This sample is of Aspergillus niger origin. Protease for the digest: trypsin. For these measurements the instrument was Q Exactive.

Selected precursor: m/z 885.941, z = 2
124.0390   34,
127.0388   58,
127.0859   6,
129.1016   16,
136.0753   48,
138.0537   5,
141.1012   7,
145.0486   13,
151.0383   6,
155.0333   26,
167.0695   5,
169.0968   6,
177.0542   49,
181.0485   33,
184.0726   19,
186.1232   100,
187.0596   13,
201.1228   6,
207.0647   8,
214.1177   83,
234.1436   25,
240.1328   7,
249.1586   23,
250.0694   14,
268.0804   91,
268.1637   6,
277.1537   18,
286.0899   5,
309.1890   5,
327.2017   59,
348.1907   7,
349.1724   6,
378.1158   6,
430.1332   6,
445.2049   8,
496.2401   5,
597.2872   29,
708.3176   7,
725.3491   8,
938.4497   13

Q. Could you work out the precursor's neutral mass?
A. Applying (m/z − 1.00728) × 2 yields 1769.867 Da.

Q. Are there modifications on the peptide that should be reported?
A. No reportable modification.

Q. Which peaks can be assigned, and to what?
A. 234.1436: y2, 349.1724: y3, 496.2401: y4, 597.2872: y5, 725.3491: y6, 938.4497: y9, 214.1177: b2, 327.2017: b3, 129.1016: y1-18, 708.3176: y6-17, 309.1890: b3-18, 186.1232: a2, 249.1586: int(LY-28), 277.1537: int(LY), 348.1907: int(LYA), 136.0753: Imm-Y

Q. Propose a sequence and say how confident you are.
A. NVLYAASNGGVQTFDSK (prob. 0.99)

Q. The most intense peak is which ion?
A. m/z 186.1232 is labelled a2, which refers to the first 2 residues (NV), charge 1+, minus CO.

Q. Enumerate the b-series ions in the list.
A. b2 and b3.

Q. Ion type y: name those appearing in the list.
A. y2, y3, y4, y5, y6 and y9.

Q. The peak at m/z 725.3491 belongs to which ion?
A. The peak at m/z 725.3491 is y6: the last 6 residues (QTFDSK), charge 1+.